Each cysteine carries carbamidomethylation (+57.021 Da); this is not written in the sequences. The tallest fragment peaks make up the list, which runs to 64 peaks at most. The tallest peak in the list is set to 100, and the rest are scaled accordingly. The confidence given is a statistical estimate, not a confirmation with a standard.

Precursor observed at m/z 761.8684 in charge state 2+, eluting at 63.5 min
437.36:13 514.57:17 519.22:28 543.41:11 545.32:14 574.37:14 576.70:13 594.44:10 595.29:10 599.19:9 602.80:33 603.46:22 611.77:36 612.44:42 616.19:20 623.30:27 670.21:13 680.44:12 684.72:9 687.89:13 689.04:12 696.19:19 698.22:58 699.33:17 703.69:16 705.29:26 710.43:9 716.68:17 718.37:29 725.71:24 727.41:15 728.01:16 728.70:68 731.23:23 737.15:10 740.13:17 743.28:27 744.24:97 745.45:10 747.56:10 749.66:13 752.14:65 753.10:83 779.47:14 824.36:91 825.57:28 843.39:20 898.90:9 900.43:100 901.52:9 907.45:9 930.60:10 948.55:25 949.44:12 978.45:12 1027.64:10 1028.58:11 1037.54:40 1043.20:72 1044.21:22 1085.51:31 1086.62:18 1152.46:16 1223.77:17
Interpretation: LWADHGVQACFGR(+6)
Conf.: 99%
PTMs: a heavy SILAC label on R13; Molecular formula: C61[13C]6H97N21O18S; Explained intensity: 36%; Cleavages seen: 9 of 12; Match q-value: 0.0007
Identified fragments:
437.36 13 ?
514.57 17 ?
519.22 28 y9(2+)
543.41 11 ?
545.32 14 y4
574.37 14 ?
576.70 13 ?
594.44 10 ?
595.29 10 a5
599.19 9 ?
602.80 33 ?
603.46 22 ?
611.77 36 ?
612.44 42 y11(2+)
616.19 20 y5
623.30 27 b5
670.21 13 ?
680.44 12 b6
684.72 9 ?
687.89 13 ?
689.04 12 ?
696.19 19 ?
698.22 58 ?
699.33 17 ?
703.69 16 ?
705.29 26 y12(2+)
710.43 9 ?
716.68 17 ?
718.37 29 ?
725.71 24 ?
727.41 15 ?
728.01 16 ?
728.70 68 ?
731.23 23 ?
737.15 10 ?
740.13 17 ?
743.28 27 ?
744.24 97 y6
745.45 10 ?
747.56 10 ?
749.66 13 ?
752.14 65 ?
753.10 83 p-H2O(2+)
779.47 14 b7
824.36 91 ?
825.57 28 ?
843.39 20 y7
898.90 9 ?
900.43 100 y8
901.52 9 y8 13C
907.45 9 b8
930.60 10 ?
948.55 25 ?
949.44 12 ?
978.45 12 b9
1027.64 10 ?
1028.58 11 ?
1037.54 40 y9
1043.20 72 ?
1044.21 22 ?
1085.51 31 ?
1086.62 18 ?
1152.46 16 y10
1223.77 17 ?

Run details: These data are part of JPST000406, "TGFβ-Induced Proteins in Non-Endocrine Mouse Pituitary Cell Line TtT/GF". The sample was prepared from Mus musculus. Sample details: strain: TtT/GF; material: cultured cells; silac mix: vehicle (light) and TGFβ (heavy); fraction: fraction 15. For digestion, trypsin was used. MS/MS acquired on LTQ Orbitrap. Expect fragment mass errors of up to 0.5 m/z.